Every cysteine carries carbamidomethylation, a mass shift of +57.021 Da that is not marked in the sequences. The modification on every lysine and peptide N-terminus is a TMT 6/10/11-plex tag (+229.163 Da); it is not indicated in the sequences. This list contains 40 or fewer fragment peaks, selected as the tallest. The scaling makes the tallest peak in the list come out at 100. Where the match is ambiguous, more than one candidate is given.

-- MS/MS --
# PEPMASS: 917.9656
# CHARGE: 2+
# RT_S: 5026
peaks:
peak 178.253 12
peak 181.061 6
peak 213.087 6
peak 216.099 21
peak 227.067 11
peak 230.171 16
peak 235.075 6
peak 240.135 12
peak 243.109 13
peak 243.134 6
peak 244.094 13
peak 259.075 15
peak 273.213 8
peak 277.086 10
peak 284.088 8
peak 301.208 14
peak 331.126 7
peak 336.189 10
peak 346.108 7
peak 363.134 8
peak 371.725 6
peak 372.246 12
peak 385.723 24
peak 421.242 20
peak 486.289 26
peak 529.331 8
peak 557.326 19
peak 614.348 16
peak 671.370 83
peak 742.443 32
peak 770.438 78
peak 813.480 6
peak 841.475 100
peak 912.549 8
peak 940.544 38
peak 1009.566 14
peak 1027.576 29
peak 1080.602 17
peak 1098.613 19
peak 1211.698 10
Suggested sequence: AANAGGVAVSALEM(ox)SQN (prob. 99%)
Modifications: oxidation on M14
Chemical formula: C72[13C]4H128N21[15N]O28S
Bond coverage: 12 of 16
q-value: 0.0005
Precursor neutral mass: 1833.917 Da
Cleavage: one end was not made by the enzyme
Ions assigned:
m/z 216.099: int(SQ)
m/z 230.171: cleaved tag
m/z 235.075: int(M(ox)S)
m/z 243.109: y2-H2O
m/z 243.134: int(LE)
m/z 244.094: y2-NH3
m/z 259.075: int(EM(ox)-H2O)
m/z 273.213: a1
m/z 277.086: int(EM(ox))
m/z 301.208: b1
m/z 331.126: y3-NH3
m/z 363.134: int(M(ox)SQ)
m/z 372.246: b2
m/z 486.289: b3
m/z 529.331: a4
m/z 557.326: b4
m/z 614.348: b5
m/z 671.370: b6
m/z 742.443: a7
m/z 770.438: b7
m/z 813.480: a8
m/z 841.475: b8
m/z 912.549: a9
m/z 940.544: b9
m/z 1009.566: b10-H2O
m/z 1027.576: b10
m/z 1080.602: b11-H2O
m/z 1098.613: b11
m/z 1211.698: b12

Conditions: Sample from Desulfitobacterium hafniense DCB-2. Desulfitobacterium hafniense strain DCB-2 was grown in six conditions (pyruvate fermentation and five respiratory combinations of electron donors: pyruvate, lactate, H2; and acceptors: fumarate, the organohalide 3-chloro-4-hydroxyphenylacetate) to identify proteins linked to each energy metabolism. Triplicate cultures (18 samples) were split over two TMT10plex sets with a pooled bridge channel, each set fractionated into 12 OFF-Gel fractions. Enzyme: trypsin. MS instrument: Orbitrap Fusion Lumos | fragmentation: HCD.